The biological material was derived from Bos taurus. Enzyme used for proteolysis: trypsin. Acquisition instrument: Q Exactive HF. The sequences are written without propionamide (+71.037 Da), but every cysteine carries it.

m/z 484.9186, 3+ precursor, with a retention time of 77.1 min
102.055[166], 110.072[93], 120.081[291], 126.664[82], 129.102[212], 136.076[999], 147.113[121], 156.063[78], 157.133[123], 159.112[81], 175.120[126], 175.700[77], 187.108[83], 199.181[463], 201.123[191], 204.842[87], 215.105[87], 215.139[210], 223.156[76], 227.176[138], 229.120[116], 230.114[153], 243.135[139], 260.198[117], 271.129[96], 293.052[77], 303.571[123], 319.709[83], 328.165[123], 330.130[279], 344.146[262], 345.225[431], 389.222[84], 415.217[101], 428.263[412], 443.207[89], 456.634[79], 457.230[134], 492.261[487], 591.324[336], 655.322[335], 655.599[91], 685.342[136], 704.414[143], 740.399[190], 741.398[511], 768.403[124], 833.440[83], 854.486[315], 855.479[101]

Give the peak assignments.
{"175.120": "y1 +R", "345.225": "y3 +GI", "492.261": "y4 +M(+15.99)", "655.322": "y5 +Y", "328.165": "y5++", "768.403": "y6 +L", "215.105": "b2 +VD", "330.130": "b3 +D", "443.207": "b4 +L", "685.342": "b6 +LE", "428.263": "y4-CH4SO", "591.324": "y5-CH4SO", "704.414": "y6-CH4SO", "187.108": "a2", "415.217": "a4", "344.146": "internal DDL", "457.230": "internal DDLL", "102.055": "Imm-E", "136.076": "Imm-Y"}

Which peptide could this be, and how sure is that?
VDDLLELYM(+15.99)GIR
Confidence: firm
Could also be: none

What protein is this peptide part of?
PDZ domain-containing protein GIPC2 (GIPC2, Q1JQD4), residues 250 to 261.

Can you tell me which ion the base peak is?
The signal at m/z 136.076 is annotated Imm-Y: the immonium ion of tyrosine.

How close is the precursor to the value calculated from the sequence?
m/z calculated: 484.9183. Resulting error: +0.7 ppm.

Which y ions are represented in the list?
y1, y3, y4, y5 and y6.